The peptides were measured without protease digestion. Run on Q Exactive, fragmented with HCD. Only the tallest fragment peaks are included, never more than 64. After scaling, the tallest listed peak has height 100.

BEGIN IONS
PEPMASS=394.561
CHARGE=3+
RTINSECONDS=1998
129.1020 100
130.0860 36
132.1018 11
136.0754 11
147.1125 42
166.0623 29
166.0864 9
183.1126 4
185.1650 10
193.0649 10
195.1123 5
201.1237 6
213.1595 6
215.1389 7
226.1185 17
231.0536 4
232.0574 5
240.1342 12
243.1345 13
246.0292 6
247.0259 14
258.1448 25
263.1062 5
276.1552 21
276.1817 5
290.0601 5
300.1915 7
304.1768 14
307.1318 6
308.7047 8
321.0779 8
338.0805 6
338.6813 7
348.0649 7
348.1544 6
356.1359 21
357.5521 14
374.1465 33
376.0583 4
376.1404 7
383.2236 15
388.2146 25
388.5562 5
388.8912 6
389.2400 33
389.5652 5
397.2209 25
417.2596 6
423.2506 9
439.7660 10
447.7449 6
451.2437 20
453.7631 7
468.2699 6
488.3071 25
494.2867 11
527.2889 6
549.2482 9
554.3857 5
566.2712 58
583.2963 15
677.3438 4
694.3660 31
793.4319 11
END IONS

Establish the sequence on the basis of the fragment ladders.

Precursor: m/z 394.561; charge: 3+; neutral mass: 1180.661 Da.

y series read C-terminus first; origin at water plus a proton (19.018):
y1 147.1125: +128.0947 = K
y2 276.1552: +129.0427 = E
y3 389.2400: +113.0848 = L/I
y4 488.3071: +99.0671 = V
MH+ minus the last y ion: 693.36 = an unassigned stretch

Stepping through the b ions from the N-terminus, beginning from a proton (1.007):
b2 304.1768: +303.1695 = a gap, perhaps F + R
b3 451.2437: +147.0669 = F
b4 566.2712: +115.0275 = D
b5 694.3660: +128.0948 = K
b6 793.4319: +99.0659 = V
Between the last b ion and the whole peptide (MH+ - H2O): 370.23 = an unassigned stretch

So far the sequence reads <gap 303.1695>FDKVLEK, with masses in place of the unread parts. Mass does not tell L from I, so L stands for either.

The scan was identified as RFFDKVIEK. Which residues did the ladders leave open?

303.1695 = RF (calculated 303.170)
The whole peptide comes to 1180.660 Da, against 1180.661 measured.

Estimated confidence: 99%
What each peak is: 129.1020: y1-H2O+; 130.0860: y1-NH3+; 147.1125: y1+; 185.1650: internal VI-CO; 213.1595: internal VI; 215.1389: internal IE-CO; 243.1345: internal IE; 258.1448: y2-H2O+; 276.1552: y2+; 276.1817: a2+; 300.1915: y5-NH3++; 304.1768: b2+; 308.7047: y5++; 338.6813: b5-H2O++; 388.2146: b6-H2O++; 388.5562: precursor-H2O+++; 388.8912: precursor-H2O+++ 13C; 389.2400: y3+; 397.2209: b6++; 423.2506: a3+; 451.2437: b3+; 453.7631: b7++; 488.3071: y4+; 549.2482: b4-NH3+; 566.2712: b4+; 677.3438: b5-NH3+; 694.3660: b5+; 793.4319: b6+